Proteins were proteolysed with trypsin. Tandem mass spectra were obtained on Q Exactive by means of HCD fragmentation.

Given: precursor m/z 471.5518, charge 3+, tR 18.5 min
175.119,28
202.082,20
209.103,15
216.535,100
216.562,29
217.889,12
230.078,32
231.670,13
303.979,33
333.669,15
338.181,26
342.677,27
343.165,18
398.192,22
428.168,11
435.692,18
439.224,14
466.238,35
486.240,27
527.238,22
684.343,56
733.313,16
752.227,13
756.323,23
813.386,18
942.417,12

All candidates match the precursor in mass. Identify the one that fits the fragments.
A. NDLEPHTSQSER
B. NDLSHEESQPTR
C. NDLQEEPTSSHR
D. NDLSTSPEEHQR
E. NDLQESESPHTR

Choice C, NDLQEEPTSSHR. b and y ions that find a matching peak: 3 for A, 3 for B, 8 for C, 4 for D and 5 for E.

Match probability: 99%
Peaks accounted for: 175.119 = y1+; 202.082 = a2+; 230.078 = b2+; 333.669 = y6-H2O++; 342.677 = y6++; 343.165 = b3+; 398.192 = y7-H2O++; 486.240 = y4+; 527.238 = y9-NH3++; 684.343 = y6+; 813.386 = y7+; 942.417 = y8+